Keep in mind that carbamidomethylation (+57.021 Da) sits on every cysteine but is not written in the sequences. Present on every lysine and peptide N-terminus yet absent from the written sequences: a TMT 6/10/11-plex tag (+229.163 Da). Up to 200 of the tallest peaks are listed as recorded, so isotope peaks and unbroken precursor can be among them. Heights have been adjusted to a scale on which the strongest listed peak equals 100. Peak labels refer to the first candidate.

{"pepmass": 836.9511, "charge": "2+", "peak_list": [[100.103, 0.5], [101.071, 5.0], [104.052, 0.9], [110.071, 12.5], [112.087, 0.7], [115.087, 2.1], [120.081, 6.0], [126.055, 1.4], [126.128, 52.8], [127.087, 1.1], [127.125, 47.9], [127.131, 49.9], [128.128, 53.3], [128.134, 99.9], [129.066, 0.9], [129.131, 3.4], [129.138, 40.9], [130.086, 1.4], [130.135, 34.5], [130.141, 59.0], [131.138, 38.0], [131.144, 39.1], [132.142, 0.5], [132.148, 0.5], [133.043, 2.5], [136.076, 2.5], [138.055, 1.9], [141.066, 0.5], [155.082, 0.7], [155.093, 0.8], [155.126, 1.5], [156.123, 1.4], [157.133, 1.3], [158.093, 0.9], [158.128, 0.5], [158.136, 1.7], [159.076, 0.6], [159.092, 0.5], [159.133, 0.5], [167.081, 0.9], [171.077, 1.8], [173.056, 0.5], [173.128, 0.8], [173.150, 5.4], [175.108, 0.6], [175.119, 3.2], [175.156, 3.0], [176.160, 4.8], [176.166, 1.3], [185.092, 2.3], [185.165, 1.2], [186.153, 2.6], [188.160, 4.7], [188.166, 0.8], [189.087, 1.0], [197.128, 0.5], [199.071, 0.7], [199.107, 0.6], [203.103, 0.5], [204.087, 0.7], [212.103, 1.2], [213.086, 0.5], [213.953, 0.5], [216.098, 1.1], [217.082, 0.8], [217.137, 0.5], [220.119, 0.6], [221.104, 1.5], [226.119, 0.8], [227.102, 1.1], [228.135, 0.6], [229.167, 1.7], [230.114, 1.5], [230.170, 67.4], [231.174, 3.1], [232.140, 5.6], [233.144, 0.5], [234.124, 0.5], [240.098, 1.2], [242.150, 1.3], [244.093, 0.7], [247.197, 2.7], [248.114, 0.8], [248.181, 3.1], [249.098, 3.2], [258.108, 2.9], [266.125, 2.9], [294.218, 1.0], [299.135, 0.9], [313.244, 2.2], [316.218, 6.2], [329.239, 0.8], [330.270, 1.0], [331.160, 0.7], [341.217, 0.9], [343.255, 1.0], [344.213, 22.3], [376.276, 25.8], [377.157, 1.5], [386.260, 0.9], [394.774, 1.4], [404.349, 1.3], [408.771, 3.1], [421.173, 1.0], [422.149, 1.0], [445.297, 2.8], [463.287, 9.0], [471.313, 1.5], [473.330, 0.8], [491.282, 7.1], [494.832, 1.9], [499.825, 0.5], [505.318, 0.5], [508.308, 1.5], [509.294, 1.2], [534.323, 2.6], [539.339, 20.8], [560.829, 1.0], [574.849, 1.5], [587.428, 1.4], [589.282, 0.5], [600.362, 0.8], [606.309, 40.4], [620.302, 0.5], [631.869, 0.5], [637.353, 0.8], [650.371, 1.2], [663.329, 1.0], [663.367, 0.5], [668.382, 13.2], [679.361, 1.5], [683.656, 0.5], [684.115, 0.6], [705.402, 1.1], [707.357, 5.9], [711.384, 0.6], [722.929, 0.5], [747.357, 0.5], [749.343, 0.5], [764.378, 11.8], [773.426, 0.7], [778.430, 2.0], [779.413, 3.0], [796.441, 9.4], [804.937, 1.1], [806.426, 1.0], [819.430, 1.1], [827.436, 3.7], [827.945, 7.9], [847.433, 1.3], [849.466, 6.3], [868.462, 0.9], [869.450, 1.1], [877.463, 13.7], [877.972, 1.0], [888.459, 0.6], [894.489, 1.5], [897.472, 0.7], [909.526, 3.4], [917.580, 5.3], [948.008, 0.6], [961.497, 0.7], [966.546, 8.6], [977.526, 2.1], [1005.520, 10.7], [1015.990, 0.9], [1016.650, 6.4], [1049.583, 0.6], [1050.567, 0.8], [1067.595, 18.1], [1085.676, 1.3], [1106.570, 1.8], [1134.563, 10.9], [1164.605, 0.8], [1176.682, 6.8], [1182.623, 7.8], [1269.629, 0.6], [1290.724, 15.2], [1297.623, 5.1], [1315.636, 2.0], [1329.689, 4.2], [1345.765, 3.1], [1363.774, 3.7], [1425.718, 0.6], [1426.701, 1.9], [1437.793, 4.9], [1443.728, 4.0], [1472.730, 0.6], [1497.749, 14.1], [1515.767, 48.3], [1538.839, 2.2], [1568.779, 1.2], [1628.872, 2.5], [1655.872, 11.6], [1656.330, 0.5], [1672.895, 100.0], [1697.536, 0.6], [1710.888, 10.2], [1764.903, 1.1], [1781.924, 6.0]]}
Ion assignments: precursor at 1672.895; reporter ion at 128.134; cleaved tag at 230.170; reporter ion at 130.141; reporter ion at 128.128; reporter ion at 126.128; reporter ion at 127.131; reporter ion at 127.125; reporter ion at 129.138; b3 at 606.309; reporter ion at 131.144; reporter ion at 131.138; reporter ion at 130.135; y1 at 376.276; b1 at 344.213; y2 at 539.339; y7 at 1067.595; b6 at 877.463; y3 at 668.382; b5 at 764.378; b8 at 1134.563; b7 at 1005.520; y4 at 796.441; a2 at 463.287; y6 at 966.546; precursor-H2O++ at 827.945; y8 at 1182.623; b2 at 491.282; a6 at 849.466; a1 at 316.218; imm(F) at 120.081; b4 at 707.357; b9 at 1297.623; imm(Q) at 101.071; y9 at 1329.689; reporter ion at 129.131; y5 at 909.526; cleaved tag isotope at 231.174; y4-NH3 at 779.413; imm(Y) at 136.076; a7 at 977.526; y4-H2O at 778.430; a8 at 1106.570; a4 at 679.361; y3-H2O at 650.371; internal QEY at 421.173; y7-NH3 at 1050.567; y8-H2O at 1164.605; y7-H2O at 1049.583; a9 at 1269.629; reporter ion isotope at 132.142; reporter ion isotope at 132.148; b3-NH3 at 589.282; b5-NH3 at 747.357
Matches: {"NFDTGLQEYK": 0.99}
Molecular formula: C70[13C]8H119N15[15N]2O23
Monoisotopic mass: 1671.8874 Da
Mass error: +0.2 ppm
Backbone bonds with an ion: 9 of 9
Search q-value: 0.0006
From protein: Occludin (OCLN, Q16625)
Precursor neutral mass: 1671.888 Da
Stretches of unproven order: none

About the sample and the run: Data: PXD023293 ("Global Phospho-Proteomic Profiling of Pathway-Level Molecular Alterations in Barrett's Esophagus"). Source organism: Homo sapiens. Conditions of this sample: material: esophageal biopsy; multiplexed: Barrett's esophagus, paired adjacent normal and non-Barrett's control biopsies. Protease used: trypsin. Recorded on Q Exactive HF-X. Fragments with a clear isotope pattern were recalculated as singly charged ions.